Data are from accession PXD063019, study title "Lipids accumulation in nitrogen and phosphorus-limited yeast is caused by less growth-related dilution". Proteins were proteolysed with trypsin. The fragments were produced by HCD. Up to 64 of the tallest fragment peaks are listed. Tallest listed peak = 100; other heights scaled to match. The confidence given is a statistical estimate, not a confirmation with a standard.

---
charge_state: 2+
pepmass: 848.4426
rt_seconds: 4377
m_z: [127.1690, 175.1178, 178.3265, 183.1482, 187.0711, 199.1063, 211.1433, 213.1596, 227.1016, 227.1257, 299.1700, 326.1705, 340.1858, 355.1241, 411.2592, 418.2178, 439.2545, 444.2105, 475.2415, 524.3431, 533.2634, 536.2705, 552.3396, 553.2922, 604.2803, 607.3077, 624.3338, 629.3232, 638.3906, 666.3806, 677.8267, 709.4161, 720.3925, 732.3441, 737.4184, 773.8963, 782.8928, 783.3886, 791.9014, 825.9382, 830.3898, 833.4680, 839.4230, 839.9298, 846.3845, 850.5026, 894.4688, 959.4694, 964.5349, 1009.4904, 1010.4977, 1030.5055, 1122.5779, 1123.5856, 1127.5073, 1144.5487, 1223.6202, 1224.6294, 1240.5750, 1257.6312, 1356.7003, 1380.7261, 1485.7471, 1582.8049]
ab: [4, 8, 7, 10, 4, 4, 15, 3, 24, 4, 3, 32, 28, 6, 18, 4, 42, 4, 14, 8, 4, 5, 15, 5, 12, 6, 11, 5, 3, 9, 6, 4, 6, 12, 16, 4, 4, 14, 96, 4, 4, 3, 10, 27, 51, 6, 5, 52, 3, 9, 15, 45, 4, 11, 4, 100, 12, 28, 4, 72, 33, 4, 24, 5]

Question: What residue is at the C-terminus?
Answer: Arginine, symbol R.

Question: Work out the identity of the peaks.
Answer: 175.1178 y1 | 418.2178 y3 | 475.2415 y4 | 604.2803 y5 | 732.3441 y6 | 846.3845 y7 | 959.4694 y8 | 1030.5055 y9 | 1144.5487 y10 | 1257.6312 y11 | 629.3232 y11++ | 1356.7003 y12 | 1485.7471 y13 | 1582.8049 y14 | 791.9014 y14++ | 211.1433 b2 | 340.1858 b3 | 439.2545 b4 | 552.3396 b5 | 666.3806 b6 | 737.4184 b7 | 850.5026 b8 | 964.5349 b9 | 782.8928 y14-H2O++ | 783.3886 y14-NH3++ | 720.3925 b7-NH3 | 833.4680 b8-NH3 | 183.1482 a2 | 411.2592 a4 | 524.3431 a5 | 638.3906 a6 | 839.9298 prec-NH3++ | 187.0711 EG internal | 199.1063 PE-CO internal | 213.1596 VL internal | 227.1016 PE internal | 299.1700 LNA internal | 326.1705 PEV internal | 624.3338 PEVLNA internal

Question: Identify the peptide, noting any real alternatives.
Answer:
#1 IPEVLNAINQEGGWR (99%)

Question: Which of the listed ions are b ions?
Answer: b2, b3, b4, b5, b6, b7, b8 and b9.

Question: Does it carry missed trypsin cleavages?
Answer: No missed cleavages.

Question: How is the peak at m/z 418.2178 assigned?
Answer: Assignment for m/z 418.2178: y3, i.e. the last 3 residues (GWR), charge 1+.

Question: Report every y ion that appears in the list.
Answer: y1, y3, y4, y5, y6, y7, y8, y9, y10, y11, y12, y13 and y14.